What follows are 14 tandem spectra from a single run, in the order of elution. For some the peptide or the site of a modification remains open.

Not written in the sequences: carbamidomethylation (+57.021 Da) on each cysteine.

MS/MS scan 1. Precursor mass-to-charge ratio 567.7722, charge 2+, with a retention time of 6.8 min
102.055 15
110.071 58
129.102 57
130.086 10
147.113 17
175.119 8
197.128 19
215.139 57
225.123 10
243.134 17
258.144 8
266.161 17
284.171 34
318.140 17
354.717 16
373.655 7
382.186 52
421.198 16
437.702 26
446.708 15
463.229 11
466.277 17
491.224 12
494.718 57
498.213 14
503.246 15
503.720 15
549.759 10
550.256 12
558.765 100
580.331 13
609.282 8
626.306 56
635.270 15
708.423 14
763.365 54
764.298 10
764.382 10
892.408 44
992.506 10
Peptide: ELEHCYRK, 98%
Modified residues: only the fixed ones
Residues the ladder does not order: Y6-R7
Peak labels: y1 (147.113), y3 (466.277), y4 (626.306), y5 (763.365), y5^2 (382.186), y6 (892.408), y6^2 (446.708), y7^2 (503.246), b2 (243.134), b7^2 (494.718), y1-H2O (129.102), y1-NH3 (130.086), y4-NH3 (609.282), y6-H2O^2 (437.702), b2-H2O (225.123), b4-H2O (491.224), a1 (102.055), a2 (215.139), prec-H2O^2 (558.765), Imm-H (110.071)

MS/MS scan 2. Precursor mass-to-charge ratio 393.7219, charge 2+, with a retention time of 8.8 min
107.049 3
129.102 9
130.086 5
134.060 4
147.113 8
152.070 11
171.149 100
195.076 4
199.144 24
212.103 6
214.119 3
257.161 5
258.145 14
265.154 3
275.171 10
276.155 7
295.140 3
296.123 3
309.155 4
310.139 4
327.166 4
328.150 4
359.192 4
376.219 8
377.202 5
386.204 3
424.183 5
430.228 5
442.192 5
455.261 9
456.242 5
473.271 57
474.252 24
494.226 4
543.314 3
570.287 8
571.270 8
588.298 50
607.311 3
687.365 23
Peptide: VVTPDQK, 75%
Peak labels: y1 (147.113), y2 (275.171), y5 (588.298), y6 (687.365), b2 (199.144), y1-H2O (129.102), y1-NH3 (130.086), y2-H2O (257.161), y2-NH3 (258.145), y5-H2O (570.287), y5-NH3 (571.270), a2 (171.149), TPDQ internal (442.192)

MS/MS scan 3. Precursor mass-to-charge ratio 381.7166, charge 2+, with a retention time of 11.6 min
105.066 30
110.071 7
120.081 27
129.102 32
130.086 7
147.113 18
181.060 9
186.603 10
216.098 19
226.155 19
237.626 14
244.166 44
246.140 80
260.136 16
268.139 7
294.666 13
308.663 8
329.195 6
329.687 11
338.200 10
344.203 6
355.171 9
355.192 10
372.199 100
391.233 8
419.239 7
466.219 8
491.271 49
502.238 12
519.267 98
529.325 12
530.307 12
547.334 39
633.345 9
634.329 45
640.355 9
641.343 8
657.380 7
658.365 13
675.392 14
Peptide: not identified

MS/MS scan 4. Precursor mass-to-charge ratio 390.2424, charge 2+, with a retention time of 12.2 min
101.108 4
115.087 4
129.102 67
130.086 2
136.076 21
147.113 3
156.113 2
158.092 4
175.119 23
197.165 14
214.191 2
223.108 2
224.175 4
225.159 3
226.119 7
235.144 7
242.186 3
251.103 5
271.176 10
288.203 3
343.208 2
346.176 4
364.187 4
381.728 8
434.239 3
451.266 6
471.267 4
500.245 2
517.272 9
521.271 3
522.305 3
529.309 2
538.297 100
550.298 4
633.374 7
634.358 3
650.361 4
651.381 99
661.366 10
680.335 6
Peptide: no peptide assigned

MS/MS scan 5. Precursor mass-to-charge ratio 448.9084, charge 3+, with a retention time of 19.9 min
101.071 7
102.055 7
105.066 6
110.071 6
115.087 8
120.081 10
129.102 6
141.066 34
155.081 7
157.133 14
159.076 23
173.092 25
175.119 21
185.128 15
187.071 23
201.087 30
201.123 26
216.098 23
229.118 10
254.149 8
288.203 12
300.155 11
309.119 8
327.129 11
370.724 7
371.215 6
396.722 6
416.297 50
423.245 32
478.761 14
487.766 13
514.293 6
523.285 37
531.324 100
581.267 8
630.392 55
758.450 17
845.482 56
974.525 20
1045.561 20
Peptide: AEVAEALTKAEGR, 80%
Peak labels: y1 (175.119), y8 (845.482), y8^2 (423.245), y9 (974.525), y9^2 (487.766), y10 (1045.561), y10^2 (523.285), b2 (201.087), b3 (300.155), y9-H2O^2 (478.761), a2 (173.092), Imm-E (102.055)

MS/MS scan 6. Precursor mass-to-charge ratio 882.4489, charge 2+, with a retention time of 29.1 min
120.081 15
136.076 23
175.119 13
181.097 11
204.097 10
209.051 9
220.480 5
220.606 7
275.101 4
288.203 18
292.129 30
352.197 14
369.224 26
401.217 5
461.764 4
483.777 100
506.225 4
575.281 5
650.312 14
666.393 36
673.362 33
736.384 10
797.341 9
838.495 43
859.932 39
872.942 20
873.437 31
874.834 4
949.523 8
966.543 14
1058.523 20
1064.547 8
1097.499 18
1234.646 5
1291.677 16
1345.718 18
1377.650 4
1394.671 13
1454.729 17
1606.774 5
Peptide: no reliable match

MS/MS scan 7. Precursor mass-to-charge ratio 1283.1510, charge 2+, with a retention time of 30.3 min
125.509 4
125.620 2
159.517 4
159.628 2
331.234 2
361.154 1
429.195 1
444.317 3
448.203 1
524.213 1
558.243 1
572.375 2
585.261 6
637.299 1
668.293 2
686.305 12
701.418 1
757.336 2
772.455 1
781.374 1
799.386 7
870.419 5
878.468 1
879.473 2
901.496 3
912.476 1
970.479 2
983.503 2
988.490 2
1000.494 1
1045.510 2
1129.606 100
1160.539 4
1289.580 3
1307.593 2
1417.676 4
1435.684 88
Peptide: no reliable match

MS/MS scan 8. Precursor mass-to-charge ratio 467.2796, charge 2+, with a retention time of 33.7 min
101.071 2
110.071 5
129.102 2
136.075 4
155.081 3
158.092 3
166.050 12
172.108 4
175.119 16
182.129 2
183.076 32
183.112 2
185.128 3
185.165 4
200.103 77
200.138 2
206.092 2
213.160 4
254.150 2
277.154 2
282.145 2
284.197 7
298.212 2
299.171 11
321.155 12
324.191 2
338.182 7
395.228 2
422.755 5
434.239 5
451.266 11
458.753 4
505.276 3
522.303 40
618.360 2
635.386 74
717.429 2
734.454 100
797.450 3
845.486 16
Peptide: none found

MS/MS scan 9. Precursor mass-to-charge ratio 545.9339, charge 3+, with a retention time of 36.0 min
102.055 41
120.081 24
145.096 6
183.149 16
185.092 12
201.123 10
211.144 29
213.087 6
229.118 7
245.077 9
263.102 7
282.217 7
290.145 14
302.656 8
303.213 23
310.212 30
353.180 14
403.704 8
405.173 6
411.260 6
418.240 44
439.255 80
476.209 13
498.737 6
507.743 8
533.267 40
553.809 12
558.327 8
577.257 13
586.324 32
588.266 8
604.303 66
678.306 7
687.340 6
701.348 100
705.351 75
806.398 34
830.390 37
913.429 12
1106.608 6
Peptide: no peptide assigned

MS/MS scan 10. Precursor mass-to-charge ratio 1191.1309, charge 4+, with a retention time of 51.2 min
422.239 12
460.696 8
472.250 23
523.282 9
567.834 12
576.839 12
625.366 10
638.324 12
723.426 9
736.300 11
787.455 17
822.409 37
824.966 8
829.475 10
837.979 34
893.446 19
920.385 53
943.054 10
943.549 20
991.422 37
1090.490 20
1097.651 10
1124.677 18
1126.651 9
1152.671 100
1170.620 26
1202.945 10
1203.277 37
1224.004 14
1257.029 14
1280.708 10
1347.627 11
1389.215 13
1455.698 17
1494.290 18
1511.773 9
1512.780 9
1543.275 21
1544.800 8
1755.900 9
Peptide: unassigned

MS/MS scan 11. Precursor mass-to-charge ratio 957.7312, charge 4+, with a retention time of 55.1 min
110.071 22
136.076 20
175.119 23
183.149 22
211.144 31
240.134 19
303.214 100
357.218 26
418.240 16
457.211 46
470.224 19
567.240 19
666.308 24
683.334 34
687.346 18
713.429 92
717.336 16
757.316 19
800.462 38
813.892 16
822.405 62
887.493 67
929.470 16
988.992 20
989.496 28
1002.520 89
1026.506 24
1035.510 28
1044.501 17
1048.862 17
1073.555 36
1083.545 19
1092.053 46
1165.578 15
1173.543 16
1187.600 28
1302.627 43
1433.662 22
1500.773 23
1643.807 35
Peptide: unknown

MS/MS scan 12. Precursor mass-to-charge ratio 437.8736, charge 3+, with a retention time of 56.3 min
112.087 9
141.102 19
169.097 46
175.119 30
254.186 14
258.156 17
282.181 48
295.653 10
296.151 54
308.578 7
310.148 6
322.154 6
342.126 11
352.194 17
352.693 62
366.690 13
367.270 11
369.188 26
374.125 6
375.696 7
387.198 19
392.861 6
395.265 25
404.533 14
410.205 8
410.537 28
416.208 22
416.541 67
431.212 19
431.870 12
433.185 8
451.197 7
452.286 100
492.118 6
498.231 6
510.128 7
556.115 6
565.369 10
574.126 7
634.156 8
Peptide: unassigned

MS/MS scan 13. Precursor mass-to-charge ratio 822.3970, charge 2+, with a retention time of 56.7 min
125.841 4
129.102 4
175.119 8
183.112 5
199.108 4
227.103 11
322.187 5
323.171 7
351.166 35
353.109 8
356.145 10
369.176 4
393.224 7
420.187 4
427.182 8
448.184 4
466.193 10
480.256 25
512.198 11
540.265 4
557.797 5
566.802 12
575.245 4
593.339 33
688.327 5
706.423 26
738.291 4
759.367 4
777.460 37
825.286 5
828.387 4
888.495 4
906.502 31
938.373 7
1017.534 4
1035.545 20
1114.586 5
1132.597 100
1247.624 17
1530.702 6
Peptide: unassigned

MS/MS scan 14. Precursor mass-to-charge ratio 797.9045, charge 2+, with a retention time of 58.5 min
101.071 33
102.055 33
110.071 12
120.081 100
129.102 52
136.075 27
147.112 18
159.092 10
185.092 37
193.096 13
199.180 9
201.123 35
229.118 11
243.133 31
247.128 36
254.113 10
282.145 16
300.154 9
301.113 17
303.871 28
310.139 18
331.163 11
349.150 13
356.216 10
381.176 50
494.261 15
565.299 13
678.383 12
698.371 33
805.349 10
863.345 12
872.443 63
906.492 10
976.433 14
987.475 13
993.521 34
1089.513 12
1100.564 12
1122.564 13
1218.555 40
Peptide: no confident match

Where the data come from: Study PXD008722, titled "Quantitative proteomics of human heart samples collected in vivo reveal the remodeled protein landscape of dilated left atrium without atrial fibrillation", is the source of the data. The material is from Homo sapiens. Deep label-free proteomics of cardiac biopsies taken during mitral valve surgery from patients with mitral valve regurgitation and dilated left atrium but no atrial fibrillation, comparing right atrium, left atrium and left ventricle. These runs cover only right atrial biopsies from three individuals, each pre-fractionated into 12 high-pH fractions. The peptides come from proteins digested with trypsin. Spectra were recorded on Q Exactive using HCD fragmentation.